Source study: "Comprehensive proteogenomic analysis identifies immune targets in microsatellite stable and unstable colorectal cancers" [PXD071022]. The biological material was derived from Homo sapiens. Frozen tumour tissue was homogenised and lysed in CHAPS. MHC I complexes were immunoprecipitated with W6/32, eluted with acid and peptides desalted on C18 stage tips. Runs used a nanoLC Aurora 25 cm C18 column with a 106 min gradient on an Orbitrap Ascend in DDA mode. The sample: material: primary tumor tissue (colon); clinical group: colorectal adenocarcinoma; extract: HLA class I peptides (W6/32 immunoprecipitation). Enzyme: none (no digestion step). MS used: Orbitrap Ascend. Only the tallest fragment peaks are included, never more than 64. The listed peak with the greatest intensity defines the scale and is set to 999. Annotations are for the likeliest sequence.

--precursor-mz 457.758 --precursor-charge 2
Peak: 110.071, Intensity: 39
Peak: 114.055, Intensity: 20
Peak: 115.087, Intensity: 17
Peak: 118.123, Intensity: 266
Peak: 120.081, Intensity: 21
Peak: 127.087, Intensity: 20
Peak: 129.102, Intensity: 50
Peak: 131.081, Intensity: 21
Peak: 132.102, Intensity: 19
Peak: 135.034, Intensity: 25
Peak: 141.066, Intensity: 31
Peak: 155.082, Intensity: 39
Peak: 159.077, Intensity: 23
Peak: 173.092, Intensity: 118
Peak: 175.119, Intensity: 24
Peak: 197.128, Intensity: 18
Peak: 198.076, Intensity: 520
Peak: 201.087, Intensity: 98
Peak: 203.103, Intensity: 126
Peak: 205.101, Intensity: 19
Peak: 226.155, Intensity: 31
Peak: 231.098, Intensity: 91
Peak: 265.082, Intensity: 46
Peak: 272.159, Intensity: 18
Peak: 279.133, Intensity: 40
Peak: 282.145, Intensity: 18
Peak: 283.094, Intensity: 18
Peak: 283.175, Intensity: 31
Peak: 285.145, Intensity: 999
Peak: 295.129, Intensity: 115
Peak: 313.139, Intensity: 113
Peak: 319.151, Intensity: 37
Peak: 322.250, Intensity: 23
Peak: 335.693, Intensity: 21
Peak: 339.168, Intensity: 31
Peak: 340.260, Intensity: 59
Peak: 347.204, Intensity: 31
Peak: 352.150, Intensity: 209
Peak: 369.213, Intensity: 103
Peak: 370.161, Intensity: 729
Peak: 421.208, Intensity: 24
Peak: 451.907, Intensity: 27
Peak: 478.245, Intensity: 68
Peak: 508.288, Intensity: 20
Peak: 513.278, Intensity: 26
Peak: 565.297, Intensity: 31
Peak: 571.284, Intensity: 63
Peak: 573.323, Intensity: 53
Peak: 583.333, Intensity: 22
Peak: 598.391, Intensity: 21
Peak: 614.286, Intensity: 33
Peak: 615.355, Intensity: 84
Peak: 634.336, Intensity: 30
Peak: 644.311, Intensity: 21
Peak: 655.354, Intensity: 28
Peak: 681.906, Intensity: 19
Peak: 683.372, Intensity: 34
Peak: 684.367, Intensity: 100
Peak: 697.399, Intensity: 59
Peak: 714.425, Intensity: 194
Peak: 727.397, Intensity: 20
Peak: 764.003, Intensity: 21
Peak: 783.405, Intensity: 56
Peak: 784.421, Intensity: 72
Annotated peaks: y1+ at 132.102 | y6+ at 615.355 | y7+ at 714.425 | b2+ at 201.087 | b5+ at 513.278 | b7+ at 655.354 | b8+ at 783.405 | y7-NH3+ at 697.399 | b3-H2O+ at 282.145 | b4-H2O+ at 339.168 | a2+ at 173.092 | a3+ at 272.159
Candidate: AEVGRAAQL
Posterior probability: 0.85
PTMs: none
Calculated mass: 913.4981 Da
Backbone bonds with an ion: 5 of 8
Protein: Homer protein homolog 3 (HOMER3, Q9NSC5)
Neutral mass: 913.501 Da
Order taken from the database: A1-E2, G4-R5